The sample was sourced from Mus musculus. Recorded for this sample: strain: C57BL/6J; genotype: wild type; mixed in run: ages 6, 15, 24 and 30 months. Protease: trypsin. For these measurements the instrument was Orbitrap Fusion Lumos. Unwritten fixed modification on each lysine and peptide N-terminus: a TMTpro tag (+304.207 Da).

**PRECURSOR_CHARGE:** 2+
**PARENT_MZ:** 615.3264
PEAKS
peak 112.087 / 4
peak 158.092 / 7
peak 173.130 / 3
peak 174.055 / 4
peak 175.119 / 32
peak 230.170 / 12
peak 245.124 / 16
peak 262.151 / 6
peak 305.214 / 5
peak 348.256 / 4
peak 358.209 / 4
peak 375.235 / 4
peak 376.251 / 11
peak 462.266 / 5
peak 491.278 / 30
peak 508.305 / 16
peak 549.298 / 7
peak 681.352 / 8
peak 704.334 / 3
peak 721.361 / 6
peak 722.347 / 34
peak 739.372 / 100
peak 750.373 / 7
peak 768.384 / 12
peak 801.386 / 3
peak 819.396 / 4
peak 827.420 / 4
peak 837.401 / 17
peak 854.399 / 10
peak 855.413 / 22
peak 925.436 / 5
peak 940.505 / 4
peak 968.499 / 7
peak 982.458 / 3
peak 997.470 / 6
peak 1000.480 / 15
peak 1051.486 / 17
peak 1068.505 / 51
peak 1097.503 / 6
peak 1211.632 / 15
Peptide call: ADW[Trp->Kynurenin]SSLSR
Match probability: 0.90
Next best: nothing close
Mods: oxidation to kynurenine on W3
Calculated mass: 1228.6373 Da
Precursor mass error: +0.8 ppm
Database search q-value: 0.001
Order not fixed by the main ion series: none
Assignments: immonium R-NH3 = 112.087 | y1-NH3 = 158.092 | y1 = 175.119 | y2-NH3 = 245.124 | y2 = 262.151 | tag ion = 305.214 | a1 = 348.256 | y3-NH3 = 358.209 | y3 = 375.235 | b1 = 376.251 | y4 = 462.266 | b2 = 491.278 | y5 = 549.298 | b3 = 681.352 | y6-H2O = 721.361 | y6-NH3 = 722.347 | y6 = 739.372 | b4-H2O = 750.373 | b4 = 768.384 | a5 = 827.420 | b5-H2O = 837.401 | y7 = 854.399 | b5 = 855.413 | a6 = 940.505 | b6 = 968.499